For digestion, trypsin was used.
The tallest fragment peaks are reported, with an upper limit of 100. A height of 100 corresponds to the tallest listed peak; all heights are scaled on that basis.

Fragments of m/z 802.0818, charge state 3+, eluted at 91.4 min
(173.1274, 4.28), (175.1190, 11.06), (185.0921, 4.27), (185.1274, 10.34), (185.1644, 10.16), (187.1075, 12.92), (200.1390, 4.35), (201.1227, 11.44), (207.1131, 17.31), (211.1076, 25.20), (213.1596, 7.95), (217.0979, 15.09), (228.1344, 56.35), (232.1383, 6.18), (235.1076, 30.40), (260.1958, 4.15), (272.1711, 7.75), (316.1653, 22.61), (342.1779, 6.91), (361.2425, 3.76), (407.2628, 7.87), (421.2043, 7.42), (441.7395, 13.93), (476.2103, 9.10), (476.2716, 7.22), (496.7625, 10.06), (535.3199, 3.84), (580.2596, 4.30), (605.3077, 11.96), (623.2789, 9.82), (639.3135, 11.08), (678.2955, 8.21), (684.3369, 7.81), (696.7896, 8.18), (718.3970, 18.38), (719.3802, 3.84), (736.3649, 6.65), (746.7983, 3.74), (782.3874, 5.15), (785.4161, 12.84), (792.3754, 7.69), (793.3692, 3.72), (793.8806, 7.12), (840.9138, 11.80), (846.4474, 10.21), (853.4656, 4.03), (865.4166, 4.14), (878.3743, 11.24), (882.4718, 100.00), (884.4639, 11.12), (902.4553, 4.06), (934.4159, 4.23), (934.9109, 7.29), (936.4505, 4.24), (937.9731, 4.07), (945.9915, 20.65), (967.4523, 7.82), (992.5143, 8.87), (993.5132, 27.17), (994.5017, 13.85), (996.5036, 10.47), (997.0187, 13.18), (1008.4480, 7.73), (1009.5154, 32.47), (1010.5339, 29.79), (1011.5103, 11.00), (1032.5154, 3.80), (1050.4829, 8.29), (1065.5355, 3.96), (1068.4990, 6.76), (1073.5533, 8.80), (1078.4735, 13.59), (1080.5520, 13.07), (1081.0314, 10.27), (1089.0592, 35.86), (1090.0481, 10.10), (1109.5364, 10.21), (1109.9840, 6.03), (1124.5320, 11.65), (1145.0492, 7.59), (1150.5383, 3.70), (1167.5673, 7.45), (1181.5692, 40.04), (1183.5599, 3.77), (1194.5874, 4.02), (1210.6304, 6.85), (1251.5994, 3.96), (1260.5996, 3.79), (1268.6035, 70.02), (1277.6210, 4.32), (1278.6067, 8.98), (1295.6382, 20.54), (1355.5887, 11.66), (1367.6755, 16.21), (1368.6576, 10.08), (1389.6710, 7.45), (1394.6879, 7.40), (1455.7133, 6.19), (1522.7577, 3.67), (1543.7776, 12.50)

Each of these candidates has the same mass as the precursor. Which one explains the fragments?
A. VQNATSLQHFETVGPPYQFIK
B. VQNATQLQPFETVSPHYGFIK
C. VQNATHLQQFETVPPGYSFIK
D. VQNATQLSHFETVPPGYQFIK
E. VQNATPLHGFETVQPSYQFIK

Selected: E, VQNATPLHGFETVQPSYQFIK. Matched fragment ions of the b and y series: 9 for A, 8 for B, 8 for C, 9 for D and 20 for E.

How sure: almost certain, 99%
What each peak is:
260.1958,y2
407.2628,y3
535.3199,y4
785.4161,y6
882.4718,y7
441.7395,y7++
1010.5339,y8
1210.6304,y10
1543.7776,y13
840.9138,y14++
945.9915,y16++
996.5036,y17++
1089.0592,y19++
228.1344,b2
342.1779,b3
1065.5355,b10
1194.5874,b11
1295.6382,b12
1394.6879,b13
1522.7577,b14
992.5143,y8-H2O
993.5132,y8-NH3
496.7625,y8-H2O++
1080.5520,y19-NH3++
211.1076,b2-NH3
1277.6210,b12-H2O
1278.6067,b12-NH3
639.3135,b12-H2O++
200.1390,a2
476.2103,int(QPSY)
623.2789,int(PSYQF)
736.3649,int(PSYQFI)